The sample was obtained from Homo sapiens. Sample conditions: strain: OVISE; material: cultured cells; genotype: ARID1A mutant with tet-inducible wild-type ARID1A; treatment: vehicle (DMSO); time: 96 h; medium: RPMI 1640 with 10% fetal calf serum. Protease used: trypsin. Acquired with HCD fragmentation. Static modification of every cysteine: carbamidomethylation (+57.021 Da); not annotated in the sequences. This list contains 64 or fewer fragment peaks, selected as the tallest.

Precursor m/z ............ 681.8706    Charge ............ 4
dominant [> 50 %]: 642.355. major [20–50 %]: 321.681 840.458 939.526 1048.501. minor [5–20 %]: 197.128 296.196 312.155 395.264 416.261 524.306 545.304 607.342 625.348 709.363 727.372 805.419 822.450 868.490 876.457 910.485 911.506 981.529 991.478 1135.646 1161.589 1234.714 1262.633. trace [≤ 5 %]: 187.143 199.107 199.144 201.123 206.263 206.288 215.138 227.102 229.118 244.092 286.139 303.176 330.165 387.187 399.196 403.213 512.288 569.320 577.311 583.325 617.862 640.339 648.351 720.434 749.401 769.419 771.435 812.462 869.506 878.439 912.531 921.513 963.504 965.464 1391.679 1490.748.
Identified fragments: y2 at 303.176, y3 at 416.261, y4 at 545.304, y5 at 642.355, y5(2+) at 321.681, y6 at 805.419, y6(2+) at 403.213, y7 at 876.457, y8 at 991.478, y9 at 1048.501, y10 at 1161.589, y11 at 1262.633, y12 at 1391.679, y13 at 1490.748, b6 at 583.325, b7 at 640.339, b8 at 727.372, b9 at 840.458, b10 at 939.526, b12 at 1135.646, b13 at 1234.714, b8-H2O at 709.363, b9-H2O at 822.450, b10-H2O at 921.513, a9 at 812.462, int TL-CO at 187.143, int VP at 197.128, int PE-CO at 199.107, int VV at 199.144, int SL at 201.123, int TL at 215.138, int PE at 227.102, int VE at 229.118, int GDA at 244.092, int LGD at 286.139, int VPV at 296.196, int VET-H2O at 312.155, int VET at 330.165, int TLGD at 387.187, int VPVV at 395.264, int PPGFL at 512.288, int PVVVE at 524.306
Match: APPGFLGSLVPVVVETLGDAYPELQR (confident)
Elemental formula: C126H198N30O37
Source protein: Alanine--tRNA ligase, mitochondrial (AARS2, Q5JTZ9)
Observed mass: 2723.453 Da
Residues the ladder does not order: A1-L6, P11-V12, Q25-R26